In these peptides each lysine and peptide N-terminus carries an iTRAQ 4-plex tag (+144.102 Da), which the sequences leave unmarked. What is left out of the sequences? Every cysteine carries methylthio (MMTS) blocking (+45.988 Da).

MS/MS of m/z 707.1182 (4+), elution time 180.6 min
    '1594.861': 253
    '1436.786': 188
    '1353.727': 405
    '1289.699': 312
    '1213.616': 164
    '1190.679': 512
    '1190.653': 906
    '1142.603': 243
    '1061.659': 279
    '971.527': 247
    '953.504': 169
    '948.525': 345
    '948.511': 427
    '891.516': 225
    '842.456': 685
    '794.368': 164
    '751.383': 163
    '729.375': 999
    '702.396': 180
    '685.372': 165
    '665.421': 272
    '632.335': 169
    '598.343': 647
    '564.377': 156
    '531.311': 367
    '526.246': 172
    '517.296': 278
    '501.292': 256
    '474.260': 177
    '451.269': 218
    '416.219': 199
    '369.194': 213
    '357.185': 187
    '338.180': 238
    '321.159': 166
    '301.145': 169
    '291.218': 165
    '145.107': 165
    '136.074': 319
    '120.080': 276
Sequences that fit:
1. FKTPEGLEYTGTAGNELMFIYR: 99%
Mods: only the fixed ones
Formula: C124[13C]6H197N29[15N]2O37S
Precursor mass error: +3.1 ppm
Bonds covered: 13 of 21
Precursor neutral mass: 2824.444 Da
Peak identities:
338.180  y2
451.269  y3
598.343  y4
729.375  y5
842.456  y6
1213.616  y10
564.377  b2
665.421  b3
891.516  b5
948.525  b6
531.311  b7^2
1190.653  b8
1353.727  b9
321.159  y2-NH3
953.504  y7-H2O
1436.786  b10-H2O
1594.861  b12-H2O
526.246  int(PEGLE)
120.080  Imm-F
136.074  Imm-Y

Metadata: The sample derives from Acidithiobacillus ferrooxidans ATCC 53993. Sample conditions: strain: ATCC 53993; material: cells; itraq mix: control (114), adapted to 100 mM CdSO4 (115), 60 min shock in 75 mM CdSO4 (116). The protein sample was treated with trypsin for digestion. Spectra from TripleTOF 5600.